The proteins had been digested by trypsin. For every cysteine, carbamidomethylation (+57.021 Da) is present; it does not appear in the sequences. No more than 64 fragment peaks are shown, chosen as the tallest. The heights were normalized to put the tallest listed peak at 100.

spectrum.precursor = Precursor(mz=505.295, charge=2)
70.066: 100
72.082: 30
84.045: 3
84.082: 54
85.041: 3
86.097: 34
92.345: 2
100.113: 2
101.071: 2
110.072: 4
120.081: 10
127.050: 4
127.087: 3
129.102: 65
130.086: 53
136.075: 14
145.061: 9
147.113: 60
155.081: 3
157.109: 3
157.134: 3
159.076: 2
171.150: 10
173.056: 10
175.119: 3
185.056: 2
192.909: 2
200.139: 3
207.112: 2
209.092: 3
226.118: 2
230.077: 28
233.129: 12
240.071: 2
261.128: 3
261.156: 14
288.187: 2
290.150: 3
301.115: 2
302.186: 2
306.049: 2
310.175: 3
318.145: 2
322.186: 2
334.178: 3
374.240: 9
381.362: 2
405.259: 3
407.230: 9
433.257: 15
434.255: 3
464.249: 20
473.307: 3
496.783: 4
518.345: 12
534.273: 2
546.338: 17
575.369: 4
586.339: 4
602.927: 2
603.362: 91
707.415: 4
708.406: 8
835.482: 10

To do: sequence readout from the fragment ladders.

Precursor: m/z 505.295; charge: 2+; neutral mass: 1008.575 Da.

Reading the y ions from the C-terminus, with water plus a proton (19.018) as the start:
y1 147.113: +128.095 = K
y2 310.175: +163.062 = Y
y3 407.230: +97.055 = P
y4 464.249: +57.019 = G
From the last y ion up to MH+: 545.33 = an unassigned stretch

b series read N-terminus first; origin at a proton (1.007):
b? 433.257: +432.250 = an unassigned stretch
b? 546.338: +113.081 = L/I
b? 603.362: +57.024 = G
Spacing between the final b ion and MH+ minus water: 388.21 = an unassigned stretch

The steps fix <432.250>LGPYK, where a mass stands for residues that they leave open. Leu and Ile weigh the same, so both are written L.

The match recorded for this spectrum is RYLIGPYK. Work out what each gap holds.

432.250 = RYL (calculated 432.249)
Whole peptide: calculated 1008.576 Da, measured 1008.575.

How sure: secure
Marked peaks: imm(P) 70.066; imm(K-NH3) 84.082; imm(L/I) 86.097; int GP-CO 127.087; y1-H2O 129.102; y1-NH3 130.086; imm(Y) 136.075; y1 147.113; int GP 155.081; b5(2+) 302.186; y2 310.175; int GPY 318.145; a3 405.259; y3 407.230; b3 433.257; y4 464.249; prec-NH3(2+) 496.783; a4 518.345; b4 546.338; a5 575.369; b5-NH3 586.339; b5 603.362
Probable second peptide in the scan: DGGASFVINK (2+), giving b2 173.056; b3 230.077; y2 261.156; b4 301.115; y3 374.240; y4 473.307